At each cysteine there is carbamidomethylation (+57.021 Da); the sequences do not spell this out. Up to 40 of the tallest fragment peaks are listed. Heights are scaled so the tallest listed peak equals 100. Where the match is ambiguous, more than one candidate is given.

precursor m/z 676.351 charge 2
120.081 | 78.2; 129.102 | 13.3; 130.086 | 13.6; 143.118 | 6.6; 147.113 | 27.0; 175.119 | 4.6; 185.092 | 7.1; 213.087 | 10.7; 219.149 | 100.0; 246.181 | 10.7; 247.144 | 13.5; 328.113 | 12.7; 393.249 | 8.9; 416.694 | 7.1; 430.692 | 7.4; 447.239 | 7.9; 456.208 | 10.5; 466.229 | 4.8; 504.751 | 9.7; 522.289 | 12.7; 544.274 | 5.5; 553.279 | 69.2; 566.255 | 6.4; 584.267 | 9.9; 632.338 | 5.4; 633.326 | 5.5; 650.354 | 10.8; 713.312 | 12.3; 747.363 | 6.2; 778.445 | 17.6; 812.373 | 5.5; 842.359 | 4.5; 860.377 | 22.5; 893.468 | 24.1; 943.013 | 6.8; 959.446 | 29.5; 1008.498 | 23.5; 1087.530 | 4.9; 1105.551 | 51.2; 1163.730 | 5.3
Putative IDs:
#1 FVPDDKQEFVK (99%)
Modified residues: none; Theoretical neutral mass: 1350.6820 Da; Intensity explained: 87%; Bond coverage: 9 of 10; Source protein: Myosin-7 (MYH7, P12883); Protein's organism: Homo sapiens; Measured neutral mass: 1350.687 Da; Residues the ladder does not order: F1-V2
Fragment ions: y1 = 147.113 | y2 = 246.181 | y3 = 393.249 | y4 = 522.289 | y5 = 650.354 | y6 = 778.445 | y7 = 893.468 | y7²⁺ = 447.239 | y8 = 1008.498 | y8²⁺ = 504.751 | y9 = 1105.551 | y9²⁺ = 553.279 | b2 = 247.144 | b8 = 959.446 | y1-H2O = 129.102 | y1-NH3 = 130.086 | y5-H2O = 632.338 | y5-NH3 = 633.326 | y9-H2O²⁺ = 544.274 | a2 = 219.149 | int PD-CO = 185.092 | int PD = 213.087 | int PDD = 328.113 | int PDDK = 456.208 | int PDDKQ = 584.267 | int PDDKQE = 713.312 | F immonium = 120.081

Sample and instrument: The sample originates from Homo sapiens. Conditions of this sample: clinical group: histologically normal; time: adult; material: heart; extract: SDS-PAGE gel protein fractionation; method: gel fractionation, LTQ Orbitrap Elite; fraction: 07. The technique used to fragment the peptides was HCD.